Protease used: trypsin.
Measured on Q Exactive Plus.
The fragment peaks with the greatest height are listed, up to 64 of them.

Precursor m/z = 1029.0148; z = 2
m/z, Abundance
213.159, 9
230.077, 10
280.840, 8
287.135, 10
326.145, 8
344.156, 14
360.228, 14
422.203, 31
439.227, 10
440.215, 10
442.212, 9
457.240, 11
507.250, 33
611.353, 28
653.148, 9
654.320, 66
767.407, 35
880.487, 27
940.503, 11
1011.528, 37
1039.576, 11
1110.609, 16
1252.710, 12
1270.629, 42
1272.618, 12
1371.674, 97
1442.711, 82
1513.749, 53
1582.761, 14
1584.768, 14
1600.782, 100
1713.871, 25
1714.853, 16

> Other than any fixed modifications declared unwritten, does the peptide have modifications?
Yes, namely carbamidomethylation on C10.

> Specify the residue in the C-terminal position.
The residue is arginine (R).

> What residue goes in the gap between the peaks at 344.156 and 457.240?
Difference 113.084, in line with leucine or isoleucine (L/I) (residue mass 113.084).

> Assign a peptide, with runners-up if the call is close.
GTGQLSAATC[Carbamidomethyl]VMLLFGSTSR
Confidence in the match: confident, 99%

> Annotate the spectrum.
* 1600.78 = y15
* 1371.67 = y12
* 1442.71 = y13
* 654.32 = y6
* 1513.75 = y14
* 1270.63 = y11
* 1011.53 = y9
* 767.41 = y7
* 507.25 = y5
* 880.49 = y8
* 1713.87 = y16
* 344.16 = b4
* 1582.76 = y15-H2O
* 1272.62 = b13-H2O
* 457.24 = b5
* 440.22 = b5-NH3
* 439.23 = b5-H2O
* 287.14 = TGQ internal
* 326.15 = b4-H2O

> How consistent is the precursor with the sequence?
+3.4 ppm, based on a calculated m/z of 1029.0113.